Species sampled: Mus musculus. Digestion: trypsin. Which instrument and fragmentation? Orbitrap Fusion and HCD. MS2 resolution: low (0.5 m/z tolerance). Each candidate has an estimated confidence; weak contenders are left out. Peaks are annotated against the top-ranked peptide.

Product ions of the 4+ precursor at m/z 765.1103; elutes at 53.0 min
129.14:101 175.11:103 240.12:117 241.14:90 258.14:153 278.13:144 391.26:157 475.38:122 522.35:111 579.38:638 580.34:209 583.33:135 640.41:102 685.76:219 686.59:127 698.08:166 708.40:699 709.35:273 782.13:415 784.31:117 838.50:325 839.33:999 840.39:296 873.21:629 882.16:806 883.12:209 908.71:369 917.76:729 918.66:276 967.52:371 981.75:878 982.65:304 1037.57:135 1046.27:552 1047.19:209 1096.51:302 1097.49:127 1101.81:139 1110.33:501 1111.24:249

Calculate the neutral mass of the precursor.
The value is 3056.412 Da, the product of (m/z − 1.00728) and 4.

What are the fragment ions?
278.13 is y2 +CR | 391.26 is y3 +L | 522.35 is y4 +M | 579.38 is y5 +G | 708.40 is y6 +E | 839.33 is y7 +M | 967.52 is y8 +Q | 1096.51 is y9 +E | 583.33 is b6 | 782.13 is b16^2 | 838.50 is b17^2 +L | 882.16 is b18^2 +S | 917.76 is b19^2 +A | 981.75 is b20^2 +Q | 1046.27 is b21^2 +E | 698.08 is b21^3 | 1110.33 is b22^2 +Q | 873.21 is b18-H2O^2 | 908.71 is b19-H2O^2 | 175.11 is b2 or y1 | 640.41 is b7 or b13^2 | 580.34 is y5 isotope | 709.35 is y6 isotope | 840.39 is y7 isotope | 1097.49 is y9 isotope

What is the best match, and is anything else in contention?
SSEAAHGATLPTRGPELSAQEQMEGMLCR
Assignment confidence: 99%
Other contenders: none

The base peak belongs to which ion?
The peak at m/z 839.33 comes from y7, that is, the last 7 residues (MEGMLCR), charge 1+.

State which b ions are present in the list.
b6, b16, b17, b18, b19, b20, b21 and b22.